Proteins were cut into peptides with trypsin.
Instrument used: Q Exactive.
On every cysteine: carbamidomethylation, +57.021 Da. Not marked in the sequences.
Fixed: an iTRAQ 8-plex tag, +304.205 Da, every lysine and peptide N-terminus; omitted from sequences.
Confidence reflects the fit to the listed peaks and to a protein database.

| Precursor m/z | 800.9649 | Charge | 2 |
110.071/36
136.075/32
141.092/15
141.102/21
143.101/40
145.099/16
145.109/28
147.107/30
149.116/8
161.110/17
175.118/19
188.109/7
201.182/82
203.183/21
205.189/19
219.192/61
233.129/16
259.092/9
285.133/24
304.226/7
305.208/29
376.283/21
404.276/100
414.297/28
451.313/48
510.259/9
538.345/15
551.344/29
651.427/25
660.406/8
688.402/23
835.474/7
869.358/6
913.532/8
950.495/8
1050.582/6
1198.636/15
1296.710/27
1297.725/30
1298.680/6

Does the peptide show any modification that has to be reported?
No, there is none to report.

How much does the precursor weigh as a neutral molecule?
1599.915 Da, found by subtracting 1.00728 from the m/z and multiplying the difference by 2.

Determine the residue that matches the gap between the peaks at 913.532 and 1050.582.
Difference 137.050, in line with histidine (H) (residue mass 137.059).

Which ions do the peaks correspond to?
y1 +K (451.313), y3 +SI (651.427), y5 +FD (913.532), y6 +H (1050.582), b1 +V (404.276), b2 +F (551.344), b3 +H (688.402), b4 +F (835.474), b5 +D (950.495), b6-H2O^2+ (510.259), a1 (376.283), a3 (660.406), imm H (110.071), intact tag (305.208)

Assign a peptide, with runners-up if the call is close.
VFHFDSIK
Confidence: firm
Next best: none found

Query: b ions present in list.
b1, b2, b3, b4 and b5.

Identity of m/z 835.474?
m/z 835.474 = b4; the first 4 residues (VFHF), charge 1+.

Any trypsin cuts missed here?
None.